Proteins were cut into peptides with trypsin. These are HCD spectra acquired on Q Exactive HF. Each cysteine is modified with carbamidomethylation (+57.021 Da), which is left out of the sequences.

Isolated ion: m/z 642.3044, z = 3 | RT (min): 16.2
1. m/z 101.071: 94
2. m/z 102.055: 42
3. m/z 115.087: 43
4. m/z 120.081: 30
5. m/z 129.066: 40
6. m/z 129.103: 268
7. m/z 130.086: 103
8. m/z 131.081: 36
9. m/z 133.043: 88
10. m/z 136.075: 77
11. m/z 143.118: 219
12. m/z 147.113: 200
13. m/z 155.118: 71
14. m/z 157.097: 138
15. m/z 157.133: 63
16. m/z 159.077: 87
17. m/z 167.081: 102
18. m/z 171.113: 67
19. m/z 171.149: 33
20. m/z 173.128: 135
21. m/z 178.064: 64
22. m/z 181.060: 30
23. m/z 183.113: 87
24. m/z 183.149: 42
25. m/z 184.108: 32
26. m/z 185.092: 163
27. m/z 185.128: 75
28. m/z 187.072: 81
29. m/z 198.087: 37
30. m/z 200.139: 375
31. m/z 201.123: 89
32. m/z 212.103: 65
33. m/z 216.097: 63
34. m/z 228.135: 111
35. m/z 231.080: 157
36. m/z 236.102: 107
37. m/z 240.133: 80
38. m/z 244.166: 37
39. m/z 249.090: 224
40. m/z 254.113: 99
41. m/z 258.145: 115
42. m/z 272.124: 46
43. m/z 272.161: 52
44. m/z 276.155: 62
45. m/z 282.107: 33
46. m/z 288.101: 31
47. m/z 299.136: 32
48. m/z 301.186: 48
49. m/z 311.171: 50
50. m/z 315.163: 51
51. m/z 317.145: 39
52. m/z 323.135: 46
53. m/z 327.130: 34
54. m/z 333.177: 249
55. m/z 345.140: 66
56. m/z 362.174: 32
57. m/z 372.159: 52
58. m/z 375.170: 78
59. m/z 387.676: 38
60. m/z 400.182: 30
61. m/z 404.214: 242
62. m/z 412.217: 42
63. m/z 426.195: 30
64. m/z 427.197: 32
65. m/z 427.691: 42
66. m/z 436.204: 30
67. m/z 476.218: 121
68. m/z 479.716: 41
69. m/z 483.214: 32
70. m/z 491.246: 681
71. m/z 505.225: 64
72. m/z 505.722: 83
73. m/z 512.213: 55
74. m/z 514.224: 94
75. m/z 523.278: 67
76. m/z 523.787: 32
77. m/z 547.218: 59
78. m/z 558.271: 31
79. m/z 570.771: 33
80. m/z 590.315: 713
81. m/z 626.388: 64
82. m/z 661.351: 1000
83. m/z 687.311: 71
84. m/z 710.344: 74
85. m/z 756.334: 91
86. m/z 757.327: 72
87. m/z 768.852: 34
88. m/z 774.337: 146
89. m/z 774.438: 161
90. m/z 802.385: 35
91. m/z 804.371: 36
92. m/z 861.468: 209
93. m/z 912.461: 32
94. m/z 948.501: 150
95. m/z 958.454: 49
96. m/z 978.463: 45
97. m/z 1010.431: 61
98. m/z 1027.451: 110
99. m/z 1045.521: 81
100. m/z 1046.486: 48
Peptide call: [Acetyl]-NIM[Oxidation]M[Oxidation]TQSPSSLAVSAGEK
Reliability: 0.99
Other possibilities: none
Calculated monoisotopic mass: 1923.8918 Da
Cleavages seen: 11 of 17
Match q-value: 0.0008
Peak assignments: y1 (147.113), y2 (276.155), y3 (333.177), y4 (404.214), y5 (491.246), y6 (590.315), y7 (661.351), y8 (774.438), y9 (861.468), y10 (948.501), y11++ (523.278), y1-H2O (129.103), y1-NH3 (130.086), y2-H2O (258.145), y3-H2O (315.163), a1 (129.066), internal SAG-H2O (198.087), internal SAG (216.097), internal SPS-H2O (254.113), internal SPS (272.124), internal SLA (272.161), internal TQS-H2O (299.136), internal TQS (317.145), internal SAGE (345.140), internal QSPS (400.182), imm. Q (101.071), imm. E (102.055)